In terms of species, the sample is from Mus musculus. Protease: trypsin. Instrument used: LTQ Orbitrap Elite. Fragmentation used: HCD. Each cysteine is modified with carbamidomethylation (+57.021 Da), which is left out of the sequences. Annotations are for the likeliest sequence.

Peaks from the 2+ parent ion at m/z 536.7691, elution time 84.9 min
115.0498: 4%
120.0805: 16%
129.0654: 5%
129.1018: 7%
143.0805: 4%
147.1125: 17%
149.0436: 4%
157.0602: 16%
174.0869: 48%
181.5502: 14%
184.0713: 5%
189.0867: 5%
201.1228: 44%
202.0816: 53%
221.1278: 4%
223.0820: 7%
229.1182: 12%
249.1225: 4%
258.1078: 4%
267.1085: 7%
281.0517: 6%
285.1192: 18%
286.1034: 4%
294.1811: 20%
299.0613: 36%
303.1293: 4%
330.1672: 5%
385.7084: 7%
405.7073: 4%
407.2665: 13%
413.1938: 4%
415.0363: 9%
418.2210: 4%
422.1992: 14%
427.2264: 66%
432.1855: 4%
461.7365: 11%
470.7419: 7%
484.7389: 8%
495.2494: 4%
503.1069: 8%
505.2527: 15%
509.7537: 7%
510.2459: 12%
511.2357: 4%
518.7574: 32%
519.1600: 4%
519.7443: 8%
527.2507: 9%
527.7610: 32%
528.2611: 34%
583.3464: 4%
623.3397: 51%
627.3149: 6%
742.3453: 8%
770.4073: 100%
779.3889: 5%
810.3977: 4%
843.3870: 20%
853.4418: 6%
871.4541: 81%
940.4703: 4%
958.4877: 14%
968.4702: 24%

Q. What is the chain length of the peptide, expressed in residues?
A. Residues: 9.

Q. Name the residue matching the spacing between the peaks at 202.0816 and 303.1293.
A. Gap: 101.0477 | Match: threonine (T) | Residue mass: 101.0477

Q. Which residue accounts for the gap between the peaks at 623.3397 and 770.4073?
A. The step is 147.0676; phenylalanine (F) has residue mass 147.0684 and matches it.

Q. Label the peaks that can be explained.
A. 147.11 (y1 +K) | 294.18 (y2 +F) | 407.27 (y3 +L) | 623.34 (y5 +SE) | 770.41 (y6 +F) | 385.71 (y6(2+)) | 871.45 (y7 +T) | 958.49 (y8 +S) | 202.08 (b2 +NS) | 303.13 (b3 +T) | 129.10 (y1-H2O) | 853.44 (y7-H2O) | 427.23 (y7-H2O(2+)) | 940.47 (y8-H2O) | 470.74 (y8-H2O(2+)) | 184.07 (b2-H2O) | 285.12 (b3-H2O) | 286.10 (b3-NH3) | 432.19 (b4-H2O) | 174.09 (a2) | 527.76 (precursor-H2O(2+)) | 189.09 (internal ST) | 221.13 (internal TF-CO) | 249.12 (internal TF) | 330.17 (internal SEL) | 120.08 (F immonium) | 528.26 (precursor-H2O(2+)+i)

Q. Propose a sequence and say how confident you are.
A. NSTFSELFK
Estimated confidence: 99%
Close rivals: nothing close

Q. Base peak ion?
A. m/z 770.4073 is assigned as y6, that is, the last 6 residues (FSELFK), charge 1+.

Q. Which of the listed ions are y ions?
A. y1, y2, y3, y5, y6, y7 and y8.

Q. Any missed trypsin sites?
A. The peptide contains none.